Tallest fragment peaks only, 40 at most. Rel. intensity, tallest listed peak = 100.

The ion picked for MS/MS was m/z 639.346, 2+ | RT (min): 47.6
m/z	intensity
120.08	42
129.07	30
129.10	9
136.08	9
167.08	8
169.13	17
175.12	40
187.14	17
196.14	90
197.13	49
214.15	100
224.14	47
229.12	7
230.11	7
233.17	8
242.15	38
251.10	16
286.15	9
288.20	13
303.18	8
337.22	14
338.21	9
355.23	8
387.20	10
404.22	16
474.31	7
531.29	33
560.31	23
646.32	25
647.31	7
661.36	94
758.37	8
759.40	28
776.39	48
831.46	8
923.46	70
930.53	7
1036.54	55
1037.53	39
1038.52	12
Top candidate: QIIFDTGVTQR (prob. 0.99)
Modifications: none | Chemical formula: C56H92N16O18 | Calculated mass: 1276.6776 Da | Share of listed intensity explained: 59% | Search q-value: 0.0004 | Protein: Multicopper oxidase abr1 (abr1, Q4WZB4) | Neutral mass: 1276.677 Da | Residues whose order the peaks leave open: Q1-I2, G7-V8
Annotated peaks:
120.08	42	imm(F)
129.07	30	?
129.10	9	?
136.08	9	?
167.08	8	?
169.13	17	?
175.12	40	y1
187.14	17	?
196.14	90	?
197.13	49	?
214.15	100	a2
224.14	47	b2-H2O
229.12	7	?
230.11	7	internal TQ
233.17	8	?
242.15	38	b2
251.10	16	?
286.15	9	y2-NH3
288.20	13	?
303.18	8	y2
337.22	14	b3-H2O
338.21	9	b3-NH3
355.23	8	b3
387.20	10	y3-NH3
404.22	16	y3
474.31	7	?
531.29	33	?
560.31	23	y5
646.32	25	?
647.31	7	?
661.36	94	y6
758.37	8	b7-NH3
759.40	28	?
776.39	48	y7
831.46	8	?
923.46	70	y8
930.53	7	?
1036.54	55	y9
1037.53	39	?
1038.52	12	?

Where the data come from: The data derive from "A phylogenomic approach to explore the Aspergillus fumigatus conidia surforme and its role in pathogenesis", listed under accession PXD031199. Trypsin shaving of the conidial surface of four Aspergillus species (A. fumigatus, A. fischeri, A. oerlinghausenensis, A. lentulus) in resting and swollen (4 h germinated) conidia. The aim is to find surface proteins unique to A. fumigatus. Three biological replicates per species. Sample conditions: material: conidial surface peptides (trypsin shaving); medium: potato dextrose agar. The digesting enzyme was trypsin. The instrument in this experiment was Q Exactive HF.